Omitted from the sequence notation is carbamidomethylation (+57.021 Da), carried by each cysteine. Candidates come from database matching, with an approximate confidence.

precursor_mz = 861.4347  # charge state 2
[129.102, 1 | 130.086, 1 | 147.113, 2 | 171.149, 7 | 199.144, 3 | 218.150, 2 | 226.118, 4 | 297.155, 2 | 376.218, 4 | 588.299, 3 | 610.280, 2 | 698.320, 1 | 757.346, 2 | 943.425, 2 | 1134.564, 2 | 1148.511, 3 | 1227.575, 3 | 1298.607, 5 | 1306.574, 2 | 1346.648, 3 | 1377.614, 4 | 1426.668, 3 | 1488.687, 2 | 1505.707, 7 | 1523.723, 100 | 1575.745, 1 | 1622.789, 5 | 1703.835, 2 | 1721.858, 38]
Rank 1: VVPQAGQVWFPDSAAK, carrying a sodium ion in place of a proton (+21.982 Da) at an undetermined site
Confidence: probable
Alternatives: n/a
Labelled peaks:
[129.102, 1 [y1-H2O] | 130.086, 1 [y1-NH3] | 147.113, 2 [y1] | 171.149, 7 [a2] | 199.144, 3 [b2] | 218.150, 2 [y2] | 226.118, 4 [int PQ] | 297.155, 2 [int PQA] | 376.218, 4 [y4] | 588.299, 3 [?] | 610.280, 2 [y6] | 698.320, 1 [?] | 757.346, 2 [y7] | 943.425, 2 [y8] | 1134.564, 2 [?] | 1148.511, 3 [?] | 1227.575, 3 [y11] | 1298.607, 5 [y12] | 1306.574, 2 [?] | 1346.648, 3 [b12] | 1377.614, 4 [?] | 1426.668, 3 [y13] | 1488.687, 2 [?] | 1505.707, 7 [y14-H2O] | 1523.723, 100 [y14] | 1575.745, 1 [b15] | 1622.789, 5 [y15] | 1703.835, 2 [?] | 1721.858, 38 [prec]]

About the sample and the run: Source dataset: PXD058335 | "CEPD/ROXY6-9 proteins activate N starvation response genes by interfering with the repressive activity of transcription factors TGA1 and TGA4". Species of origin: Arabidopsis thaliana. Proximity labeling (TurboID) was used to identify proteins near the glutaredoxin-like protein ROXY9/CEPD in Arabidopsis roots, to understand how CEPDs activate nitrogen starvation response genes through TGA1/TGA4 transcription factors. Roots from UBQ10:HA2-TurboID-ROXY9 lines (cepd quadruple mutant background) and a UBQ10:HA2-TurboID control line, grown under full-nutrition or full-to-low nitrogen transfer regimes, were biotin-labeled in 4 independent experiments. Experimental condition: strain: Col-0; material: root; treatment: biotin 150 µM, 1 h; extract: streptavidin pull-down of biotinylated proteins. Protease used: trypsin. What were the spectra measured on? Q Exactive HF. Fragment peaks have been charge-reduced to 1+ wherever their charge could be determined.